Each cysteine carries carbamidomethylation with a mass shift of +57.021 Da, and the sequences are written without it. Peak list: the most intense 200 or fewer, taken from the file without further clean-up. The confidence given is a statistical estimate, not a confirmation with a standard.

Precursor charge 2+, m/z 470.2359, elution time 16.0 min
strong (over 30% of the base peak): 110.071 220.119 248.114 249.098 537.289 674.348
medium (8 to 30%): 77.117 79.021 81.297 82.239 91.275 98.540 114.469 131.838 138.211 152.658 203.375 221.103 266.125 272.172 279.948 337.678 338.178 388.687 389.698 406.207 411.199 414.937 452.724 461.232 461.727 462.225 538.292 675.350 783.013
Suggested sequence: QHHGAHPR
Estimated probability: 0.99
PTMs: none
Elemental formula: C39H58N18O10
Backbone bonds with an ion: 4 of 7
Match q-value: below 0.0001
Precursor neutral mass: 938.457 Da
Stretches of unproven order: G4-H6, P7-R8
Interpreted peaks: 110.07 imm. H | 248.11 b2-H2O | 249.10 b2-NH3 | 266.13 b2 | 272.17 y2 | 337.68 y6²⁺ | 338.18 y6²⁺+i | 406.21 y7²⁺ | 461.23 prec-H2O²⁺ | 461.73 prec-NH3²⁺ | 462.23 prec-NH3²⁺+i | 537.29 y5 | 538.29 y5+i | 674.35 y6 | 675.35 y6+i

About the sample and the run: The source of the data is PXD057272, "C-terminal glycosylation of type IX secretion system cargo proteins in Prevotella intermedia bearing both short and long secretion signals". The sample was sourced from Prevotella intermedia ATCC 25611 = DSM 20706. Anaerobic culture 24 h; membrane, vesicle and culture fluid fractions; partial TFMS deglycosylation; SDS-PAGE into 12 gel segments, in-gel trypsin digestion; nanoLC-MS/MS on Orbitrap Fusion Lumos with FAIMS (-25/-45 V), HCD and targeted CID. Experimental condition: strain: ATCC 25611; medium: brain-heart infusion and tryptic soy broth with hemin, vitamin K and cysteine; time: 24 h growth. Digestion protease: trypsin. These spectra were measured on Orbitrap Fusion Lumos.